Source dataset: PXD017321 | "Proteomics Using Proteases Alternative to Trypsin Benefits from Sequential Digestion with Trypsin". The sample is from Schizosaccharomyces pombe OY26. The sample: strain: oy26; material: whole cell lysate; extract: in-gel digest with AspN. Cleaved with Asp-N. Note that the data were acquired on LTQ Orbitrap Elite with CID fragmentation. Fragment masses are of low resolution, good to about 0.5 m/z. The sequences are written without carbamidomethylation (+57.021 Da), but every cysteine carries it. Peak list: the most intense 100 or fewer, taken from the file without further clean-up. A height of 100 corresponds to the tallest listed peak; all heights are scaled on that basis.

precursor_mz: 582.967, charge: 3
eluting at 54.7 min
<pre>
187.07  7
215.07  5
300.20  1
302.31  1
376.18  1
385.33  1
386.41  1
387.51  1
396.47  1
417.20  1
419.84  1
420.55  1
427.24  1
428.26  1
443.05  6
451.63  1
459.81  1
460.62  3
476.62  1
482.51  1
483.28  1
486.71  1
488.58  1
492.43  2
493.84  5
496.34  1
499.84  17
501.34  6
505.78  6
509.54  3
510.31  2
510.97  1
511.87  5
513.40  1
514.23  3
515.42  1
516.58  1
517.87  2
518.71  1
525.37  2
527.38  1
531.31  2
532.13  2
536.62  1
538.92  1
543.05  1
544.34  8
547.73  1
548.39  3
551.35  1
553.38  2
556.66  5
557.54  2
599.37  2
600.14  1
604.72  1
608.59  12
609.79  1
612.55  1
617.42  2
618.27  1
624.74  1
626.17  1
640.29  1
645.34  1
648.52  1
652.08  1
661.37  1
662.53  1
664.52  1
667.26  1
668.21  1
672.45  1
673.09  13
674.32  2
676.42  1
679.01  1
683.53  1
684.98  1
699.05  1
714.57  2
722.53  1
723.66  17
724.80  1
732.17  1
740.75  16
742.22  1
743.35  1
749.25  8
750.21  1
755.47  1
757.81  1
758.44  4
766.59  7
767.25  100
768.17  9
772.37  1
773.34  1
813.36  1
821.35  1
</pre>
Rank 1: DVSTEETTPVSVRGAKA
ID confidence: 90%
Next best: nothing close
Chemical formula: C72H123N21O29 | Monoisotopic mass: 1745.8796 Da | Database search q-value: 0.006 | Source protein: Vigilin 1 (vgl1, O59810) | Residues: 932-948 | Species: Schizosaccharomyces pombe | Precursor neutral mass: 1745.879 Da | Order not shown by the fragments: D1-V2, E6-A17
Interpreted peaks:
m/z 187.07: a2
m/z 215.07: b2
m/z 511.87: y15³⁺
m/z 514.23: b5-H2O
m/z 515.42: b5-H2O+i
m/z 599.37: y12-H2O²⁺
m/z 608.59: y12²⁺
m/z 673.09: y13²⁺
m/z 723.66: y14²⁺
m/z 767.25: y15²⁺